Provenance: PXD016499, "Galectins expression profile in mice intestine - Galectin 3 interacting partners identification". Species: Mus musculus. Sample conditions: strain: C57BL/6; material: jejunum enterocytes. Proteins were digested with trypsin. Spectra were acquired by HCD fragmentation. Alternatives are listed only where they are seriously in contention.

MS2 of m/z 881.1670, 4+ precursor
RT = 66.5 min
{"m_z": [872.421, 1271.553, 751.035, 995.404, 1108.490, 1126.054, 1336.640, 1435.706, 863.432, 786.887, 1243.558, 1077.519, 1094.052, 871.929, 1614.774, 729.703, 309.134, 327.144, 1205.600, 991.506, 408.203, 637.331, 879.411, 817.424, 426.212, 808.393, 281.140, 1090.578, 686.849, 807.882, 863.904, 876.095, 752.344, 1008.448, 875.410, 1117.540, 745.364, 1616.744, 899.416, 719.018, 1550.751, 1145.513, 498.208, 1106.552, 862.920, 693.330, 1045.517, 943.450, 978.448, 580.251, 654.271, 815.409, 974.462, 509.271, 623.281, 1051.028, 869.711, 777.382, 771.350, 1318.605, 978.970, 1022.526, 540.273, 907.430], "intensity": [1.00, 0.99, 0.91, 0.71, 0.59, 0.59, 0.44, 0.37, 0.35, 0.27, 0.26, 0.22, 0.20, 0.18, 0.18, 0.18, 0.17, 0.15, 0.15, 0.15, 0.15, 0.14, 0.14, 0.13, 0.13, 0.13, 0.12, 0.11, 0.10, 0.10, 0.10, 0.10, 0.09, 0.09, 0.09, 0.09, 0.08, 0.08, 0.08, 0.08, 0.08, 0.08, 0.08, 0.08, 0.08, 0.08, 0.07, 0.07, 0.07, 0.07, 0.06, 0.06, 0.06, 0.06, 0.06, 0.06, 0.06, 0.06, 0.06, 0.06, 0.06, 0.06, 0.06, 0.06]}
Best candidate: RSESYQEDIYPPTAAAQPSLTAHEWLSGM(+15.99)NR - 0.90
Formula: C152H229N43O52S | Mass error: +2.0 ppm | Share of listed intensity explained: 51% | Bond coverage: 13 of 30 | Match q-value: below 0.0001 | Organism: Mus musculus | Order taken from the database: R1-Y5, Q6-D8, P12-A15, P18-A22, S27-R31
Assignments: 498.21 = b8^2+; 509.27 = int(PPTAAA); 540.27 = int(PTAAAQ); 580.25 = y5; 623.28 = b5; 693.33 = y6; 751.04 = y21^3+; 807.88 = y14^2+; 815.41 = y7-CH4SO; 862.92 = y15-H2O^2+; 871.93 = y15^2+; 879.41 = y7; 907.43 = y16^2+; 995.40 = b8; 1008.45 = y8; 1045.52 = y20-CH4SO^2+; 1077.52 = y20^2+; 1094.05 = y21-CH4SO^2+; 1108.49 = b9; 1117.54 = y21-NH3^2+; 1126.05 = y21^2+; 1145.51 = y9; 1243.56 = a10; 1271.55 = b10; 1614.77 = y14